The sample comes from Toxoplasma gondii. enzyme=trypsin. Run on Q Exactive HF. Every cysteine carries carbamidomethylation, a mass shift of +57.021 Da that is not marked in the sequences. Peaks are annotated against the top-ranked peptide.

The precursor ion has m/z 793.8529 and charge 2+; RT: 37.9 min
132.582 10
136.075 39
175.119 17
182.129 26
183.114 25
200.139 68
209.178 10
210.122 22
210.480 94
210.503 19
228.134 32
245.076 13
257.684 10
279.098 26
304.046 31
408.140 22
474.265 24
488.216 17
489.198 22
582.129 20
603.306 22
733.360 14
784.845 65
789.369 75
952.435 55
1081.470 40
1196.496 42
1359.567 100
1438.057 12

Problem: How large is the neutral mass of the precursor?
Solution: 1585.691 Da, obtained as 2 × (m/z − 1.00728).

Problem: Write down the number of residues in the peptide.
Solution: 13 residues long.

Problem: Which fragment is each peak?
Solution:
1359.567 → y11
789.369 → y7
200.139 → a2
784.845 → precursor-18^2
952.435 → y8
1196.496 → y10
1081.470 → y9
136.075 → imm Y
228.134 → b2
279.098 → internal YD
474.265 → y4
603.306 → y5
408.140 → internal YDE
489.198 → b4-17
210.122 → b2-18
488.216 → b4-18
175.119 → y1
245.076 → internal DE

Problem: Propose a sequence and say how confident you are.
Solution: QVYDEYGEEGLER 99%

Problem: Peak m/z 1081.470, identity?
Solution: Peak at m/z 1081.470, assigned y9: the last 9 residues (EYGEEGLER), charge 1+.

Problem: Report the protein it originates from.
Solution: DnaJ protein, putative (TGME49_258390, A0A125YTQ1), residues 108 to 120.

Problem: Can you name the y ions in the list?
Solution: y1, y4, y5, y7, y8, y9, y10 and y11.